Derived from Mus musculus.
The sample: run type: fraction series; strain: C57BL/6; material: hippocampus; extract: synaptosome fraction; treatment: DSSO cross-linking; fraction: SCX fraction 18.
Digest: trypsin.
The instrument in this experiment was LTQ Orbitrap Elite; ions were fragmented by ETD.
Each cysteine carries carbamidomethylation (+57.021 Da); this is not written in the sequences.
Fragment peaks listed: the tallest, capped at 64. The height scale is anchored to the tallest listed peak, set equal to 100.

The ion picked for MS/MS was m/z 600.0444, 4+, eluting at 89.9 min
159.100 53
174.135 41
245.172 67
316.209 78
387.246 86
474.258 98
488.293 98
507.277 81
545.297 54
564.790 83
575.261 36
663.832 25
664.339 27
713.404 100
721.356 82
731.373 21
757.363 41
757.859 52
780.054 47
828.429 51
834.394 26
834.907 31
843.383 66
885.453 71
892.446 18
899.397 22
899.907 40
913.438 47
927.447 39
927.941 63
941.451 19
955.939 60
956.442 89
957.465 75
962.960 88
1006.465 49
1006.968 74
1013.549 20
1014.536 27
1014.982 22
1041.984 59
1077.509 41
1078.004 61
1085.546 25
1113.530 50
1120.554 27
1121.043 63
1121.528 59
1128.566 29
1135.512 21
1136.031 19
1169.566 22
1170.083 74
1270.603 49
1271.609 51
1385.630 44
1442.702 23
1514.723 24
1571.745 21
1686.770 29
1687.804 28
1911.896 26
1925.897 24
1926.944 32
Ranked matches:
1) RAAATQPDGKDTPDEPWAFPAR (0.99)
Chemical formula: C105H157N31O34 | Matched intensity: 76% | Cleavages seen: 16 of 21 | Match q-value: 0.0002 | Taxon: Mus musculus | Neutral mass: 2396.148 Da | Order not fixed by the main ion series: Q6-P7, T12-P13, E15-P16, F19-A21
Fragment annotation:
| m/z | ion |
|---|---|
| 159.100 | z1 |
| 174.135 | c1 |
| 245.172 | c2 |
| 316.209 | c3 |
| 387.246 | c4 |
| 474.258 | z4 |
| 488.293 | c5 |
| 507.277 | c10^2 |
| 545.297 | z5 |
| 564.790 | c11^2 |
| 663.832 | c13^2 |
| 664.339 | c13^2 M+1 |
| 713.404 | c7 |
| 721.356 | c14^2 |
| 731.373 | z6 |
| 757.363 | z13^2 |
| 757.859 | z13^2 M+1 |
| 828.429 | c8 |
| 834.394 | c16^2 |
| 843.383 | z15^2 |
| 885.453 | c9 |
| 927.447 | c17^2 |
| 927.941 | c17^2 M+1 |
| 955.939 | z17^2 |
| 956.442 | z17^2 M+1 |
| 957.465 | z8 |
| 962.960 | c18^2 |
| 1006.465 | z18^2 |
| 1006.968 | z18^2 M+1 |
| 1013.549 | c10 |
| 1041.984 | z19^2 |
| 1077.509 | z20^2 |
| 1078.004 | z20^2 M+1 |
| 1120.554 | c21^2 |
| 1128.566 | c11 |
| 1270.603 | z11 |
| 1271.609 | z11+H |
| 1385.630 | z12 |
| 1514.723 | z13+H |
| 1571.745 | z14+H |
| 1686.770 | z15+H |
| 1911.896 | z17+H |